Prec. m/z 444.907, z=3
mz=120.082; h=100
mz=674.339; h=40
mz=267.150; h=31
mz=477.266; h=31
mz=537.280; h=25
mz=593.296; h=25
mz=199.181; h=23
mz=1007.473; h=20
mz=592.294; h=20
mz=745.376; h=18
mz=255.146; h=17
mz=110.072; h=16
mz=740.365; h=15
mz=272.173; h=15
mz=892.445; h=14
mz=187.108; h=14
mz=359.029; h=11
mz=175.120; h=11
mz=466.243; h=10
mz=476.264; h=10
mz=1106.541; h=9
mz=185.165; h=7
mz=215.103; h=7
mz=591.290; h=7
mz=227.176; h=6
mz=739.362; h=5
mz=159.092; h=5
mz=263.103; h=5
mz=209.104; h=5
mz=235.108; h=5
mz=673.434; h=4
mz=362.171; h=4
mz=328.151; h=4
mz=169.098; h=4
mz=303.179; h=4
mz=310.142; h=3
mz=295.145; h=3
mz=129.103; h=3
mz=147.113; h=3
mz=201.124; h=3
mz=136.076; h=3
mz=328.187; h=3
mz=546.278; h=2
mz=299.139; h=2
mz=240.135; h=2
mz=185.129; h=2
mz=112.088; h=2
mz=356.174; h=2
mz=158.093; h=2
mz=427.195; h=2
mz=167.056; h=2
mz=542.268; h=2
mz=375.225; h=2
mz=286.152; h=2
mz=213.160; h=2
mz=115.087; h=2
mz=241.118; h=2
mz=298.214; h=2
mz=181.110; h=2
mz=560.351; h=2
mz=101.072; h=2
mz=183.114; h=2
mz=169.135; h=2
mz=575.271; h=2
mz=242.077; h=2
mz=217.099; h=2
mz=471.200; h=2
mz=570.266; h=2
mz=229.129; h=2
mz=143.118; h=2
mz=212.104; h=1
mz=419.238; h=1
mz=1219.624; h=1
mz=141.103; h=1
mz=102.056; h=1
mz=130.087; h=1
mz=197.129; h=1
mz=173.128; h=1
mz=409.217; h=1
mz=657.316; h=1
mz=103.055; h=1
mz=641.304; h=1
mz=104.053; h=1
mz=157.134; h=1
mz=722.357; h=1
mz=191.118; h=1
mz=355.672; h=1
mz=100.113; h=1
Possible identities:
* LLVDFAHAYGAR - 99%
PTMs: none; Elemental formula: C62H93N17O16; Cleavages seen: 10 of 11; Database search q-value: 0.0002; Protein: DUF2252 domain-containing protein (SRIMR7_30725, A0ABY3Z9F6); Location: 416-427; Protein's organism: Streptomyces rimosus; Neutral mass: 1331.699 Da; Stretches of unproven order: G10-A11
Fragment assignments: 120.082 -> imm. F | 674.339 -> y6+ | 537.280 -> y5+ | 199.181 -> a2+ | 1007.473 -> y9+ | 745.376 -> y7+ | 110.072 -> imm. H | 892.445 -> y8+ | 187.108 -> int(VD-CO) | 175.120 -> y1+ | 466.243 -> y4+ | 1106.541 -> y10+ | 185.165 -> int(LV-CO) | 215.103 -> int(VD) | 227.176 -> b2+ | 263.103 -> int(DF) | 209.104 -> int(AH) | 235.108 -> int(AY) | 362.171 -> int(VDF) | 303.179 -> y3+ | 136.076 -> imm. Y | 328.187 -> int(LVD) | 112.088 -> imm. R-NH3 | 356.174 -> int(FAH) | 158.093 -> y1-NH3+ | 286.152 -> y3-NH3+ | 213.160 -> int(LV) | 181.110 -> int(AH-CO) | 471.200 -> int(DFAH) | 229.129 -> y2-NH3+ | 1219.624 -> y11+ | 657.316 -> y6-NH3+

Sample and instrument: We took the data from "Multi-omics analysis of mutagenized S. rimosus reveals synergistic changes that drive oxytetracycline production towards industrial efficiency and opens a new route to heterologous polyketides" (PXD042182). Source species: Streptomyces rimosus subsp. rimosus. Peptides were produced with trypsin as the protease. Spectrometer: Q Exactive HF. These are deconvoluted peaks, so an ion of higher charge, the precursor included, can appear at its 1+ m/z.